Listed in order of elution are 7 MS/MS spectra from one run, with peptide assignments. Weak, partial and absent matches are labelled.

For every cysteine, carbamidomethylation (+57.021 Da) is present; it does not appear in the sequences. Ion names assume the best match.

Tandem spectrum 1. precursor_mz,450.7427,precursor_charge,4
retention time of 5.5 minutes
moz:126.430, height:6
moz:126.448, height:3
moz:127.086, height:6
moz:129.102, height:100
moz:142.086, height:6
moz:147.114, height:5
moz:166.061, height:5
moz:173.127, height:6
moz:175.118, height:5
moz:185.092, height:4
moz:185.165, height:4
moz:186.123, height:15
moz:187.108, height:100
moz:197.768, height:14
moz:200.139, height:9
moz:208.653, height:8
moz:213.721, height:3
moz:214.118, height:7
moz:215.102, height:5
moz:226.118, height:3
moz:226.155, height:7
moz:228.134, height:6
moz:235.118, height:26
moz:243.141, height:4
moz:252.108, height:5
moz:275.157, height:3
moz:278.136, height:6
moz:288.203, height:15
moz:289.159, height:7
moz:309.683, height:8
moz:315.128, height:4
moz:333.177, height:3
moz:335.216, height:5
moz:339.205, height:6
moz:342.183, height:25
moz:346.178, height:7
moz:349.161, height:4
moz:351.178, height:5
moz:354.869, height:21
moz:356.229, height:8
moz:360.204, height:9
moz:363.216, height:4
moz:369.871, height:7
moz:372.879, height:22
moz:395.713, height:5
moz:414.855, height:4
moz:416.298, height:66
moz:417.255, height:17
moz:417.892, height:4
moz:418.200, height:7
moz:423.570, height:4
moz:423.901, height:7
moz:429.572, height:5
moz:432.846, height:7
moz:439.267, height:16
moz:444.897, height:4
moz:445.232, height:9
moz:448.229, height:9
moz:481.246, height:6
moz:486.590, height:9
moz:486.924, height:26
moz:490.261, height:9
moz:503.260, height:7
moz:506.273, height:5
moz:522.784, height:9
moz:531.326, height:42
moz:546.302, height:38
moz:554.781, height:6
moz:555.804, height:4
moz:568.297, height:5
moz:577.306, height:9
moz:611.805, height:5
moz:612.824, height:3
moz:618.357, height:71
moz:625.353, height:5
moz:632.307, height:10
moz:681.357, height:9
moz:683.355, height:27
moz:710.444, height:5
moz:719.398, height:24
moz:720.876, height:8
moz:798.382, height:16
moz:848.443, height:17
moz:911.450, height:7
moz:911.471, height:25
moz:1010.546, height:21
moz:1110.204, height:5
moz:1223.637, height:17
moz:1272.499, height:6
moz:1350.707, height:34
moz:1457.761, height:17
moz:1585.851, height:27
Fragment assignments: nothing assigned
Candidate: no peptide assigned
Some peaks fit a peptide that may have been co-isolated: KNLM(ox)ETSDIRK, 3+, precursor 450.91. Ions: y1 147.114, b3 356.229, y3 416.298, y4 531.326, y5 618.357, b5 632.307, y7 848.443

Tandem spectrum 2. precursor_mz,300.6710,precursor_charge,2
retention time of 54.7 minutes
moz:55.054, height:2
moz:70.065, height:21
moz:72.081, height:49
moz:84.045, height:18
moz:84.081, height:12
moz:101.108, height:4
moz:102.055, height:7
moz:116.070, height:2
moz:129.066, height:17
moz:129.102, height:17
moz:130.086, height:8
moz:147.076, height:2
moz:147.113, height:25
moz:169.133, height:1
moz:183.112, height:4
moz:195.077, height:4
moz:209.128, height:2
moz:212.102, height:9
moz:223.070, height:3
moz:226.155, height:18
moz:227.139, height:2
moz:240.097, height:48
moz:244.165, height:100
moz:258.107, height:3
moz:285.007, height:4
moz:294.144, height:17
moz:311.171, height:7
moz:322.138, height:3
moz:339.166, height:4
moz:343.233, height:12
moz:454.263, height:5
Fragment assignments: nothing assigned
Candidate: not identified

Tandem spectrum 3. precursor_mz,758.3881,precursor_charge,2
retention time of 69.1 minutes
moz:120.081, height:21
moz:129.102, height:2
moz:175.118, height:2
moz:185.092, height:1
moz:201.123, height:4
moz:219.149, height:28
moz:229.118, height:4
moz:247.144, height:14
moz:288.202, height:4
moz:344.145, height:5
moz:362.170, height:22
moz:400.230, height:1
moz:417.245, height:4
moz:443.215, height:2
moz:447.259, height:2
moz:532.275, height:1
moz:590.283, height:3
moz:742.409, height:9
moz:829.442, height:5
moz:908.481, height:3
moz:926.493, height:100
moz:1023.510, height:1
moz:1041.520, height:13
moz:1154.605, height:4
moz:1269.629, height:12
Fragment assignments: nothing assigned
Candidate: none found

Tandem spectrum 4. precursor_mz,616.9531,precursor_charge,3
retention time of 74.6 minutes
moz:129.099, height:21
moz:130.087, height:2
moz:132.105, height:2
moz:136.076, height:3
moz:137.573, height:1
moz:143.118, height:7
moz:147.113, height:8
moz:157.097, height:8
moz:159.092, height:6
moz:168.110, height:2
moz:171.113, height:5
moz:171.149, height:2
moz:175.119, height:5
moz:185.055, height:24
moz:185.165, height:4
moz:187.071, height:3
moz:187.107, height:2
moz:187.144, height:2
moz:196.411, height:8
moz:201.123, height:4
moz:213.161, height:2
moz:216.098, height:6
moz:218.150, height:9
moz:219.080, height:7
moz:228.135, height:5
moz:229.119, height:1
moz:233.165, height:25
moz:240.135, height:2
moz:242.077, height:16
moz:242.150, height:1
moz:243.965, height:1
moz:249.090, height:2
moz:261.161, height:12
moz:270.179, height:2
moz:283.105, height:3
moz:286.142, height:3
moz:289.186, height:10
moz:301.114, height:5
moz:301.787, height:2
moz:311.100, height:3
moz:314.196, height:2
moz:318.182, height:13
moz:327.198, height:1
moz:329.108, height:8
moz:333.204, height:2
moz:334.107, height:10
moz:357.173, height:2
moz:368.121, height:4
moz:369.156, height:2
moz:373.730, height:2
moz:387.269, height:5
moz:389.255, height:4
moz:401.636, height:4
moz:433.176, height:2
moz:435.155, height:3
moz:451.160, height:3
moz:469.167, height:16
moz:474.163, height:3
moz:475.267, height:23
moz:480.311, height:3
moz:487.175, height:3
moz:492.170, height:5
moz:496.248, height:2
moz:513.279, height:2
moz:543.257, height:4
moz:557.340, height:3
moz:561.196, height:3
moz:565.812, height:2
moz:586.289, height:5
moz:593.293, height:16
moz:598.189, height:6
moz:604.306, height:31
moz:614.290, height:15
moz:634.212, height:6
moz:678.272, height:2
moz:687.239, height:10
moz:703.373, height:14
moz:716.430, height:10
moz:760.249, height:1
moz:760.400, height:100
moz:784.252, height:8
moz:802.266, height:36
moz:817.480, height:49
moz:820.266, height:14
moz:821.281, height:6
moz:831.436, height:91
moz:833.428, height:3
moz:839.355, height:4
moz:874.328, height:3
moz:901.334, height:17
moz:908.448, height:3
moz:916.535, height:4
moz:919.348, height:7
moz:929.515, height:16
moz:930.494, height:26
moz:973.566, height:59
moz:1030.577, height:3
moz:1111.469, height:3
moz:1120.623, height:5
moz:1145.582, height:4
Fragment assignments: nothing assigned
Candidate: no peptide assigned
Some peaks fit a peptide that may have been co-isolated: LFGVTTLDIVR, 2+, precursor 617.36. Ions: y1 175.119, b2 261.161, b3 318.182, y3 387.269, y6 716.430, y7 817.480, y9 973.566

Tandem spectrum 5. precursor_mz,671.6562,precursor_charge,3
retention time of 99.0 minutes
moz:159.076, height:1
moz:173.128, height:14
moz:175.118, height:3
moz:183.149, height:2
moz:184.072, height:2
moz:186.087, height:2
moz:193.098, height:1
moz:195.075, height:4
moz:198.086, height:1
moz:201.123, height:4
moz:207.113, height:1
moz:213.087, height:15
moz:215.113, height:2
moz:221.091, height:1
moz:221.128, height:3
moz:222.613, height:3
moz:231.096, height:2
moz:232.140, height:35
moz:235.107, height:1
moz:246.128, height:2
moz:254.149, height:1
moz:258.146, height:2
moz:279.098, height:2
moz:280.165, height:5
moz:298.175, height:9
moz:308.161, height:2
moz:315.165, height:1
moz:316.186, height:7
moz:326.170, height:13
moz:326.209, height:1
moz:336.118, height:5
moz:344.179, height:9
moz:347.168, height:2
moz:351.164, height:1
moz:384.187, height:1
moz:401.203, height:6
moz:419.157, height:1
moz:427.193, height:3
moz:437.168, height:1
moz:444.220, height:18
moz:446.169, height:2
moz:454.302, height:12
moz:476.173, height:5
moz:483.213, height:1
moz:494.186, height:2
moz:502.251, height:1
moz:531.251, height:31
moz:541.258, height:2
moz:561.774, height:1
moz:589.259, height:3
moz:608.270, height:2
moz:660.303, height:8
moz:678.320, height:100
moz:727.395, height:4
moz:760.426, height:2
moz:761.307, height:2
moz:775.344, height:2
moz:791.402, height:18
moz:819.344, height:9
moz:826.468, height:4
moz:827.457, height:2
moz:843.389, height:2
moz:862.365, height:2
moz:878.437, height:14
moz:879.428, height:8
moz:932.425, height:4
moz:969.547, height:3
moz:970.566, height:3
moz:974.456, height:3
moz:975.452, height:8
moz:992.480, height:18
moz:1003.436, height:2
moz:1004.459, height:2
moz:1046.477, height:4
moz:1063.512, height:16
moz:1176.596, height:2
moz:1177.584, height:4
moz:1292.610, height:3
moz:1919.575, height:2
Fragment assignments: nothing assigned
Candidate: unidentified

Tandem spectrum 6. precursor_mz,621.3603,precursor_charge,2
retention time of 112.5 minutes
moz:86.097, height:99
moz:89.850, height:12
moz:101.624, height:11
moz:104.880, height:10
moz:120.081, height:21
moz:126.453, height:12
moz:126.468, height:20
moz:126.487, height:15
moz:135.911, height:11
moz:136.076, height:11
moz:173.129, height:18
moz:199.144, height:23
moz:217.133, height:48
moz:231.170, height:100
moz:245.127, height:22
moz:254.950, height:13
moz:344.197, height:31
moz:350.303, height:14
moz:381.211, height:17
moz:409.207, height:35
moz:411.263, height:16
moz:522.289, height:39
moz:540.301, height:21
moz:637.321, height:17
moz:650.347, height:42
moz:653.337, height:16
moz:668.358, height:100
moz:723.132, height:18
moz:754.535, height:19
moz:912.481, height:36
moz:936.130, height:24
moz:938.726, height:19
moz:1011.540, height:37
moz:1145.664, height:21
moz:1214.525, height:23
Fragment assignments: [(231.170, "y2"), (1011.540, "b9"), (912.481, "y8-NH3"), (86.097, "imm L/I")]
Candidate: GVRRPMKGEVL
Estimated confidence: 40%
Other contenders: none

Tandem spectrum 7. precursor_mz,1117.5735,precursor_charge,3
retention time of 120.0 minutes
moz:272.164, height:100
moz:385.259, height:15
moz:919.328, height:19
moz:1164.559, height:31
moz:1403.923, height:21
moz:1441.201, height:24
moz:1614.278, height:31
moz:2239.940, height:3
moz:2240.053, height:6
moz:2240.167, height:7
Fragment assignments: nothing assigned
Candidate: no confident match

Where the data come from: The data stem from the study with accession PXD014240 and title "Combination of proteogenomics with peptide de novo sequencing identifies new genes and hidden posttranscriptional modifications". The sample under study is from Sordaria macrospora. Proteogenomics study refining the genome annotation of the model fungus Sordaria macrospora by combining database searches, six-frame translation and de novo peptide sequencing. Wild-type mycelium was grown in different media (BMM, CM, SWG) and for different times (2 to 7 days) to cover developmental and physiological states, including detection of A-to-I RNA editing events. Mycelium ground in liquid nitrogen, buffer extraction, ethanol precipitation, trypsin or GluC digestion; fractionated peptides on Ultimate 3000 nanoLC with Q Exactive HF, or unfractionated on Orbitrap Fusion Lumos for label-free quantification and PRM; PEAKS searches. Recorded for this sample: strain: R19027 (wild type); genotype: wild type; genome: PRJNA391581; material: mycelium; time: 7 days; medium: BMM liquid medium; method: trypsin digestion, pH 8. Proteolytic enzyme: trypsin.